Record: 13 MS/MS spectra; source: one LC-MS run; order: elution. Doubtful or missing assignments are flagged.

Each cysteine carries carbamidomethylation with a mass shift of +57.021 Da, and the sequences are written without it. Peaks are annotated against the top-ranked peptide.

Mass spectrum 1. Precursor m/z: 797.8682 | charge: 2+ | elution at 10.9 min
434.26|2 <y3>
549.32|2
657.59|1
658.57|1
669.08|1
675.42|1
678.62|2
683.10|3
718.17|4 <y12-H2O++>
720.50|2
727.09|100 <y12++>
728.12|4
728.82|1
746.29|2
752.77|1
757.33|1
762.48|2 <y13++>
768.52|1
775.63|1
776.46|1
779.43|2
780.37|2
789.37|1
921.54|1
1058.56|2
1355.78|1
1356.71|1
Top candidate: AAPPSLHENEDCVR
Chance of being right: 0.95
Mods: only the fixed ones
Molecular formula: C65H103N21O24S
Cleavages seen: 3 of 13
Protein match: Uncharacterized protein (Tb10.6k15.1310, Q38A63)
Order taken from the database: P3-D11, C12-R14

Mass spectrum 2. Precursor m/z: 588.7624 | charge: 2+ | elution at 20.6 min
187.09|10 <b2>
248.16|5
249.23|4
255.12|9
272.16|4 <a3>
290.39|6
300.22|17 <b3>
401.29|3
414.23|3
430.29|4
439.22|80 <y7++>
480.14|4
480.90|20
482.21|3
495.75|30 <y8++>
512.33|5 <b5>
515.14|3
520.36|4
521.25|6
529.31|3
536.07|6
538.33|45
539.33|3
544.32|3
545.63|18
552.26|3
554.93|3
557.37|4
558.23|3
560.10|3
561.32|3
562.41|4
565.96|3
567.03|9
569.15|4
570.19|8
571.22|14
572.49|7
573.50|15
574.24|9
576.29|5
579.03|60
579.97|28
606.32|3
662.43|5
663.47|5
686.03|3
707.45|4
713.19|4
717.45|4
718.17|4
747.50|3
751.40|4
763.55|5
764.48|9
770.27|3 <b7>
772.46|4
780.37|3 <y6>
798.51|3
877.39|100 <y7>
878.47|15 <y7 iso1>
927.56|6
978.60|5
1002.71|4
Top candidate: DALPDEETMR
Chance of being right: 0.85
Alternative assignments: anything else - 0.15
Mods: none
Molecular formula: C47H77N13O20S
Cleavages seen: 5 of 9
Protein match: [acyl-carrier-protein] S-malonyltransferase (Tb09.211.3020, Q38DK4)
Order taken from the database: D1-A2, T8-R10

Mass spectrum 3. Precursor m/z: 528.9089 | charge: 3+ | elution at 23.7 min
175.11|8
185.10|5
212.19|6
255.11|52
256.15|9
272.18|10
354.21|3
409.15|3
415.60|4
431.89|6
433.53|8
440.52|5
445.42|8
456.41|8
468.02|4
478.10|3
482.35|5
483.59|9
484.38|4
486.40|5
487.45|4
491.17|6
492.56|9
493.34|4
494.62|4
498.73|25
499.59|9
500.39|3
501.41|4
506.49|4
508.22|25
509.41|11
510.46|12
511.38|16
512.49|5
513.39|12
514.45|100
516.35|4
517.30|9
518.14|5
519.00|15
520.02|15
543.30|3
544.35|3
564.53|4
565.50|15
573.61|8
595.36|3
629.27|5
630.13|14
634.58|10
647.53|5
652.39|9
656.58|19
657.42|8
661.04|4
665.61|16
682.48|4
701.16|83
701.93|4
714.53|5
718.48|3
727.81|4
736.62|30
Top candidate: none found

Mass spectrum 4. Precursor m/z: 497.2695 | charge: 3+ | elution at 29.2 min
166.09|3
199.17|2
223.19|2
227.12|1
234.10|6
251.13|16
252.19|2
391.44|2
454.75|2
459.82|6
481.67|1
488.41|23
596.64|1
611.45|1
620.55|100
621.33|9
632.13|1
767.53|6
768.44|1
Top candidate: unidentified

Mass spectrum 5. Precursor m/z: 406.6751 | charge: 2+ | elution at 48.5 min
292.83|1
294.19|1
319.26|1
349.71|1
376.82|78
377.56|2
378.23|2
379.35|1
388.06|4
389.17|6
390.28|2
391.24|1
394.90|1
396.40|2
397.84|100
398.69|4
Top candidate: unidentified

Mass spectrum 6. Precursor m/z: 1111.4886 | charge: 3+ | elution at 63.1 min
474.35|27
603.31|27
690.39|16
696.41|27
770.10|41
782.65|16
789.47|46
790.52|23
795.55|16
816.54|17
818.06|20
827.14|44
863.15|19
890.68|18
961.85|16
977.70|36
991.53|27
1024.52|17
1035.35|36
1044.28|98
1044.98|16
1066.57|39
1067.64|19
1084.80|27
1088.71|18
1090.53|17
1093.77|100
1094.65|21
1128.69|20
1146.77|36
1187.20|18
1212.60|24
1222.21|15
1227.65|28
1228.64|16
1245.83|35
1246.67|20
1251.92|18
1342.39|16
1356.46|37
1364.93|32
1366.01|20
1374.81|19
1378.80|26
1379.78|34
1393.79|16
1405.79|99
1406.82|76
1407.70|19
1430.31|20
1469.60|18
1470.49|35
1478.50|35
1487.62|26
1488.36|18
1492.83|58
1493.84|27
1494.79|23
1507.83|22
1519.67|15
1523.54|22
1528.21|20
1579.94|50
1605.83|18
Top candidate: not identified

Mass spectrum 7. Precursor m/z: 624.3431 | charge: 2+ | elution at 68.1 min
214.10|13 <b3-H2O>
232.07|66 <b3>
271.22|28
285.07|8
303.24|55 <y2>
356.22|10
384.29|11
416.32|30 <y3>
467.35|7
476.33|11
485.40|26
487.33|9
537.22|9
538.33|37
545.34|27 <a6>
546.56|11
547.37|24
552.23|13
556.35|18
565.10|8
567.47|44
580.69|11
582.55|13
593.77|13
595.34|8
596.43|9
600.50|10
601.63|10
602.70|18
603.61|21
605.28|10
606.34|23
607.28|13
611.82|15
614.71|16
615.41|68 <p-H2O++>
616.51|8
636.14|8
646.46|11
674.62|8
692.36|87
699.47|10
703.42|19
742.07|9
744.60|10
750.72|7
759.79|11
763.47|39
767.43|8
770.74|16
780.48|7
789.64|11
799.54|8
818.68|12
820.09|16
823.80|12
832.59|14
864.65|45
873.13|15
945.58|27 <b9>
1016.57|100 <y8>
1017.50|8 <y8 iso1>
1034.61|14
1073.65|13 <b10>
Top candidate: SGSVIECVLKR
Chance of being right: 0.30
Alternative assignments: anything else - 0.70

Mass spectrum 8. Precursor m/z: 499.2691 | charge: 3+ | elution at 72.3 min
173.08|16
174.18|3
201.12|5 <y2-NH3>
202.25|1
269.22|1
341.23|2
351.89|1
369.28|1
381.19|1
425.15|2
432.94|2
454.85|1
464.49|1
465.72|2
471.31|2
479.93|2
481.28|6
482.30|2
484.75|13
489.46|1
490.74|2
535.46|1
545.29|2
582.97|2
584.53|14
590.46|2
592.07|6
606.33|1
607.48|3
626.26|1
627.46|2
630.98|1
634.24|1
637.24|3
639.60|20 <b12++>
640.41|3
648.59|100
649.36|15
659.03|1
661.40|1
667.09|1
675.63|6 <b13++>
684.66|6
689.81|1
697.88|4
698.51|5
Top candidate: AAALVKSKCYGEAK
Chance of being right: 0.55
Alternative assignments: anything else - 0.45

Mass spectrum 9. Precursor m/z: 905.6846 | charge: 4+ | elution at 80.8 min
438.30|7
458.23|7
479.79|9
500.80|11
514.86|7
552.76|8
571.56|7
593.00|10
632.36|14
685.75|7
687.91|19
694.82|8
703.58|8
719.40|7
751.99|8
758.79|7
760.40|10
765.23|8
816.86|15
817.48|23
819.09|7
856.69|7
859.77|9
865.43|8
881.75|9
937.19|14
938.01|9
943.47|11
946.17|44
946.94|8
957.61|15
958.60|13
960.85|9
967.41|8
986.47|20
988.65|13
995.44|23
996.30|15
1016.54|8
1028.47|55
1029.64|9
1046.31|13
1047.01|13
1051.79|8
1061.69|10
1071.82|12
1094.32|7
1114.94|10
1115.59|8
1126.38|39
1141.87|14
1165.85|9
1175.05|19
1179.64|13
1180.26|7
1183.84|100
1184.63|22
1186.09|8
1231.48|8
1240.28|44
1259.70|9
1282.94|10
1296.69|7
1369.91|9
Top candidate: no reliable match

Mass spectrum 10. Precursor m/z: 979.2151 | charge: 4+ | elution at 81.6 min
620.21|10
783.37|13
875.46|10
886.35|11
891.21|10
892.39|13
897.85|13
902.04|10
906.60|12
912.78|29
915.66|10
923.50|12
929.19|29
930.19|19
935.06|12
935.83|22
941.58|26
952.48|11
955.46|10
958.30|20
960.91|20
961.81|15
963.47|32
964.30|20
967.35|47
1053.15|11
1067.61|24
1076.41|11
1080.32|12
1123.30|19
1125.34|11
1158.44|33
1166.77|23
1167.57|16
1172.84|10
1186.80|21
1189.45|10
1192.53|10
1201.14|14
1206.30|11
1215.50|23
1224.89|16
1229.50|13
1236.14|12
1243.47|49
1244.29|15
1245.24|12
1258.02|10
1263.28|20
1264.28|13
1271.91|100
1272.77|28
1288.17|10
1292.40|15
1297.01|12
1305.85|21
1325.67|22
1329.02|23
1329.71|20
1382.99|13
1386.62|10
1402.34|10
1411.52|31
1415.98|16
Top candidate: unidentified

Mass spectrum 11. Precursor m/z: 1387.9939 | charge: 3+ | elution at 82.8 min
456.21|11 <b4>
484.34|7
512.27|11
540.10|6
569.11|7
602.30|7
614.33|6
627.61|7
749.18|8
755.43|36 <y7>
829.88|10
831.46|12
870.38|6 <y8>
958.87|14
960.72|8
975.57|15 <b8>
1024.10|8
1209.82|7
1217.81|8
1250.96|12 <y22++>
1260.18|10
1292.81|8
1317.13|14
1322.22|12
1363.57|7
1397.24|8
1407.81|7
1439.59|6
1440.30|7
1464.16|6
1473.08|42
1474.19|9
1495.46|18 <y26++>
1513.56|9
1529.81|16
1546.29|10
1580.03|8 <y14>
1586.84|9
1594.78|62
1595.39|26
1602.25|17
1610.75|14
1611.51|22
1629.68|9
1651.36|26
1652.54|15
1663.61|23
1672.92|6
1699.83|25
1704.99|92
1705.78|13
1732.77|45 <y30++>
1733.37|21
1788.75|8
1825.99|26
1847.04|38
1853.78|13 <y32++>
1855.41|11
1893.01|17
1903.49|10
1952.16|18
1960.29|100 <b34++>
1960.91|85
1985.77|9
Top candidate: NIDLGWYLPTLDTCPIHSDEELMQVLHTDPGIEDPK
Chance of being right: 0.90
Mods: only the fixed ones
Molecular formula: C184H281N45O61S2
Cleavages seen: 9 of 35
Protein match: Enoyl-CoA hydratase/isomerase domain-containing protein (Tb11.01.1910, Q383R4)
Order taken from the database: N1-L4, G5-W6, Y7-L8, P9-T10, L11-C14, P15-L22, M23-T28, P30-D34, P35-K36

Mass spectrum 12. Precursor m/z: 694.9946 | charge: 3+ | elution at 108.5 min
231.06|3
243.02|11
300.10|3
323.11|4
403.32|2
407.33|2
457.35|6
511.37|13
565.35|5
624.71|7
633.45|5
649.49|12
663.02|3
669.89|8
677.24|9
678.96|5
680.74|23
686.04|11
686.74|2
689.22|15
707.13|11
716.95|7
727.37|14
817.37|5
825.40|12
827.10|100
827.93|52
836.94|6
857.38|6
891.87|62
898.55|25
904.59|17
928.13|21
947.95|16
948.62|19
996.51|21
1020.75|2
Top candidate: no reliable match

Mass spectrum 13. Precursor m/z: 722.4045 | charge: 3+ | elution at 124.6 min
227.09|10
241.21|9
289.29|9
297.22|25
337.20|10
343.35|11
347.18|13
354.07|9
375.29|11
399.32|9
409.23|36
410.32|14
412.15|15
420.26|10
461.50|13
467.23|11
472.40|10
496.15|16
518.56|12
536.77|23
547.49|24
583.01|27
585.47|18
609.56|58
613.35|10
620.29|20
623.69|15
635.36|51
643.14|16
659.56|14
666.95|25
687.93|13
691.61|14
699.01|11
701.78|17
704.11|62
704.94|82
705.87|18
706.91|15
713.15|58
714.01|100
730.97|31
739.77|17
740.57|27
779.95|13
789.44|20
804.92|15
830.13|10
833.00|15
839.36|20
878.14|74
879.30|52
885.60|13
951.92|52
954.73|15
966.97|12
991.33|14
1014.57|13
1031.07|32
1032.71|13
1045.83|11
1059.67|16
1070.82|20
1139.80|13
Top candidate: not identified

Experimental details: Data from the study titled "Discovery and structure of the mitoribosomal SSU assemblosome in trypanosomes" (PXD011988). The sample comes from Trypanosoma brucei brucei TREU927. Sample details: strain: TREU927; material: affinity-purified mitoribosomal small subunit assembly intermediate. The digestion used trypsin. Note that the instrument was LTQ Orbitrap Elite. The fragment scans are low resolution (about ±0.5 m/z).